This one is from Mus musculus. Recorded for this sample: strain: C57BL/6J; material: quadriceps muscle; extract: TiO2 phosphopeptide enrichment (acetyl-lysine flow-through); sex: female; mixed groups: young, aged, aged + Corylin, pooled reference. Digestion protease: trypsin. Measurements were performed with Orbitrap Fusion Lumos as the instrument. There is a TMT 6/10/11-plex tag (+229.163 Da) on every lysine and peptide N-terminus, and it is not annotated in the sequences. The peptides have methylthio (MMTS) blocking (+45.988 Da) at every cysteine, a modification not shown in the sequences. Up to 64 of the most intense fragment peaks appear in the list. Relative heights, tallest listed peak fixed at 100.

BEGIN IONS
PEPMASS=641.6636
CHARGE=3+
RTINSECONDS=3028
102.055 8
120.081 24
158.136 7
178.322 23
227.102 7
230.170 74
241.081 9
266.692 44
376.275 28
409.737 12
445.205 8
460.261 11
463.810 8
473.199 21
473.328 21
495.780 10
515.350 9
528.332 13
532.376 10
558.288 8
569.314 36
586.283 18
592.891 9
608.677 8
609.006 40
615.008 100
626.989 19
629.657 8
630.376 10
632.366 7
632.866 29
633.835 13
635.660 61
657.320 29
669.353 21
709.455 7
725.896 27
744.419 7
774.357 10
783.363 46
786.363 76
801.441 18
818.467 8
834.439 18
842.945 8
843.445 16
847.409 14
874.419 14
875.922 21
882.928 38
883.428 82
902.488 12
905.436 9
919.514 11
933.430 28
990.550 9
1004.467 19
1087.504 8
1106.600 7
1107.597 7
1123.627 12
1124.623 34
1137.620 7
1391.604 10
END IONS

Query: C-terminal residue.
It is lysine (K).

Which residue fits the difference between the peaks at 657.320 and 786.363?
The interval measures 129.043 and matches glutamate (E), residue mass 129.043.

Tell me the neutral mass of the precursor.
Multiplying (m/z − 1.00728) by 3 gives a neutral mass of 1921.969 Da.

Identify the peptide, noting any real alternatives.
* Y[Phospho]LAEFATGNDRK: almost certain

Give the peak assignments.
y1 376.275, y2 532.376, y2++ 266.692, y5 818.467, y5++ 409.737, y6 919.514, y6++ 460.261, y7 990.550, y7++ 495.780, y8 1137.620, y8++ 569.314, y9++ 633.835, y10++ 669.353, y11++ 725.896, b1 473.199, b2 586.283, b3 657.320, b4 786.363, b5 933.430, b6 1004.467, b10 1391.604, b11++ 774.357, y2-NH3 515.350, y3-NH3 630.376, y4-NH3 744.419, y5-NH3 801.441, y6-NH3 902.488, b7-H2O 1087.504, a1 445.205, a2 558.288, a5 905.436, precursor-H3PO4+++ 609.006, precursor-H2O+++ 635.660, Imm-E 102.055, Imm-F 120.081, whole tag 230.170

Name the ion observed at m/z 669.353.
The ion y10++ accounts for m/z 669.353: the last 10 residues (AEFATGNDRK), charge 2+.